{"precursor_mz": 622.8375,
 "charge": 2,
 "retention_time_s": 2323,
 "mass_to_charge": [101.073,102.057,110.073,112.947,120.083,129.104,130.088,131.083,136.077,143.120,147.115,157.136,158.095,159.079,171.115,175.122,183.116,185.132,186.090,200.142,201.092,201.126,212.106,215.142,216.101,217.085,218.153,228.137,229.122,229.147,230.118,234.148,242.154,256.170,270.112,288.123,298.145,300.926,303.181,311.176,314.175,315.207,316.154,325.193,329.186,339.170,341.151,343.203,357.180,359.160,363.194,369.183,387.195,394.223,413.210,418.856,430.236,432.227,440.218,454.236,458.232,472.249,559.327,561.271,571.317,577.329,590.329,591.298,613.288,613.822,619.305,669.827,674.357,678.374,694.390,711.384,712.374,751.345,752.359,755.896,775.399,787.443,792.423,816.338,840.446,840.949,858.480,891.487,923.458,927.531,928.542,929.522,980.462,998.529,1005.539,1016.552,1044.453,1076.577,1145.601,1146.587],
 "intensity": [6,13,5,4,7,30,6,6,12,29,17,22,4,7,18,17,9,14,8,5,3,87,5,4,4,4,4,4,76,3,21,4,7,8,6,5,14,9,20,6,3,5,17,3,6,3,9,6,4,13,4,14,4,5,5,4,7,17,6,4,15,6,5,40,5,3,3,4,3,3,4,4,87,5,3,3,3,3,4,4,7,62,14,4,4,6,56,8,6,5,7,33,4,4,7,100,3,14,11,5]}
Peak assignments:
y9: 1016.552
a2: 201.126
y5: 674.357
b2: 229.122
y6: 787.443
y7: 858.480
y4: 561.271
y8: 929.522
int(AI-CO): 157.136
int(SAA): 230.118
y2: 303.181
y3: 432.227
y1: 175.122
b3: 316.154
b5: 458.232
b4-H2O: 369.183
b3-H2O: 298.145
int(AI): 185.132
int(ESAA): 359.160
imm(E): 102.057
y10: 1145.601
int(AAI): 256.170
int(SA): 159.079
a5: 430.236
b5-H2O: 440.218
imm(Q): 101.073
int(ESA-H2O): 270.112
int(SAAI): 343.203
int(SA-CO): 131.083
int(ESA): 288.123
int(SAA-H2O): 212.106
b6: 571.317
y6 2+: 394.223
b4: 387.195
y1-NH3: 158.095
int(ES): 217.085
Rank 1: VESAAILEEQR
Match probability: 0.99
Protein match: ATP synthase subunit b (atpF, A0A2X0QP91)
Location: 64-74
Stretches of unproven order: none

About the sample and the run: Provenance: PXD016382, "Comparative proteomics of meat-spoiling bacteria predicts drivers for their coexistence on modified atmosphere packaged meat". Recorded for this sample: material: bacterial cells; medium: meat simulation medium; time: exponential growth phase. The protein sample was treated with trypsin for digestion. Instrument = Q Exactive HF-X; fragmentation = HCD.